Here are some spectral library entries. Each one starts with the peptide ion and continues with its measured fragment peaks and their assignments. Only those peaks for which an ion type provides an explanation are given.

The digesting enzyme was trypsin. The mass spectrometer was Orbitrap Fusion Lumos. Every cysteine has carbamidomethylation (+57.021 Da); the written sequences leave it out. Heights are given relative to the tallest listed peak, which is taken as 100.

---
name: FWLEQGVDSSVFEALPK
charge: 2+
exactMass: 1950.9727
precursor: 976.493
mz: [101.070, 120.081, 129.101, 147.112, 159.091, 215.138, 226.154, 240.097, 243.134, 244.165, 258.107, 272.174, 277.117, 300.171, 306.159, 334.154, 348.155, 357.247, 400.181, 428.285, 429.215, 447.235, 461.238, 557.329, 576.278, 704.402, 890.486, 1092.549, 1248.656, 1359.665, 1505.741, 1618.839]
intensity: [2.48, 31.03, 6.85, 7.52, 12.71, 5.18, 6.51, 6.00, 11.23, 52.54, 3.98, 7.18, 7.26, 4.90, 64.75, 100.00, 7.88, 9.75, 3.48, 7.36, 4.03, 12.34, 3.73, 4.75, 8.03, 12.96, 7.60, 17.75, 18.38, 6.84, 3.70, 2.97]
ann: ["Imm-Q", "Imm-F", "y1-H2O+", "y1+", "Imm-W", "int LE-CO", "y2-H2O+", "int EQ-H2O", "int LE", "y2+", "int EQ", "int WL-CO", "int FE", "int WL", "a2+", "b2+", "int FEA", "y3+", "int QGVD", "y4+", "int WLE", "b3+", "int FEAL", "y5+", "b4+", "y6+", "y8+", "y10+", "y12+", "y13-NH3+", "y14+", "y15+"]
Posterior probability: 99%

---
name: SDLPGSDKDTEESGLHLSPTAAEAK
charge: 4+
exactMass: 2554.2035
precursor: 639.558
mz: [102.054, 110.071, 129.102, 130.085, 147.113, 155.080, 175.071, 200.139, 203.066, 218.149, 251.149, 270.144, 298.140, 316.153, 329.181, 343.159, 357.138, 418.227, 470.223, 489.267, 687.364, 774.397, 887.483, 1024.540, 1281.680, 1410.717, 1640.807, 1755.831, 1883.927, 2124.995, 2143.005, 2222.050, 2240.062]
intensity: [2.16, 12.02, 9.72, 3.95, 8.81, 2.24, 4.35, 2.49, 14.79, 11.13, 2.17, 2.58, 4.79, 4.46, 2.68, 2.90, 5.40, 3.02, 2.77, 2.19, 16.58, 24.41, 18.70, 12.87, 5.58, 6.04, 5.78, 6.82, 7.60, 5.48, 19.06, 11.31, 100.00]
ann: ["Imm-E", "Imm-H", "y1-H2O+", "y1-NH3+", "y1+", "int PG", "a2+", "y2-H2O+", "b2+", "y2+", "int LH", "int PTA", "b3-H2O+", "b3+", "y3-H2O+", "int AAEA", "int PGSD", "y4+", "b5+", "y5+", "y7+", "y8+", "y9+", "y10+", "y13+", "y14+", "y16+", "y17+", "y18+", "y21-H2O+", "y21+", "y22-H2O+", "y22+"]
Posterior probability: 99%

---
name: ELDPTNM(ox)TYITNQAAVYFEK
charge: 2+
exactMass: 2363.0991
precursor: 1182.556
mz: [129.102, 136.075, 147.112, 171.112, 199.107, 215.138, 216.095, 225.123, 243.109, 249.089, 258.145, 262.085, 276.155, 277.118, 283.144, 295.140, 311.138, 313.150, 340.150, 363.132, 415.192, 423.222, 440.179, 460.185, 526.197, 538.253, 561.231, 568.268, 586.284, 685.359, 724.294, 756.390, 799.342, 827.420, 938.445, 955.467, 1069.524, 1081.462, 1170.574, 1283.669, 1446.723, 1547.775]
intensity: [8.54, 12.31, 13.72, 12.89, 7.79, 12.01, 5.07, 10.00, 6.96, 5.00, 19.27, 7.03, 26.27, 8.60, 12.46, 10.76, 13.28, 23.43, 6.57, 5.47, 7.28, 49.61, 9.12, 18.88, 12.92, 8.30, 9.10, 6.05, 100.00, 30.10, 10.78, 30.00, 6.94, 24.99, 8.36, 9.61, 22.56, 6.31, 70.90, 27.64, 16.55, 19.32]
ann: ["y1-H2O+", "Imm-Y", "y1+", "int AV", "int PT", "a2+", "int TN", "b2-H2O+", "int NQ", "int M(ox)T", "y2-H2O+", "int NM(ox)", "y2+", "int FE", "int YF-CO", "int PTN-H2O", "int YF", "int PTN", "b3-H2O+", "int TNM(ox)", "int TNQA", "y3+", "int YFE", "int PTNM(ox)", "int NM(ox)TY", "b5-H2O+", "int PTNM(ox)T", "y4-H2O+", "y4+", "y5+", "int PTNM(ox)TY", "y6+", "b7-H2O+", "y7+", "y8-NH3+", "y16++", "y9+", "b9+", "y10+", "y11+", "y12+", "y13+"]
Posterior probability: 99%

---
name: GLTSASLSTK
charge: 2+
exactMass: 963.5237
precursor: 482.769
mz: [129.102, 130.086, 143.118, 147.113, 153.102, 159.076, 161.092, 171.076, 171.112, 189.087, 215.139, 230.149, 248.160, 254.150, 272.160, 317.183, 335.192, 341.185, 359.192, 448.276, 535.307, 606.344, 675.367, 693.376, 776.412, 794.423, 889.496]
intensity: [10.55, 4.20, 100.00, 10.33, 7.33, 2.38, 9.23, 11.62, 28.20, 9.11, 2.43, 2.33, 13.39, 6.85, 9.71, 3.45, 34.42, 13.54, 2.80, 11.05, 32.62, 52.59, 7.78, 67.33, 17.29, 76.46, 5.68]
ann: ["y1-H2O+", "y1-NH3+", "a2+", "y1+", "b2-H2O+", "int SA", "int TS-CO", "int TS-H2O", "b2+", "int TS", "int LT", "y2-H2O+", "y2+", "b3-H2O+", "b3+", "y3-H2O+", "y3+", "b4-H2O+", "b4+", "y4+", "y5+", "y6+", "y7-H2O+", "y7+", "y8-H2O+", "y8+", "y9-H2O+"]
Posterior probability: 99%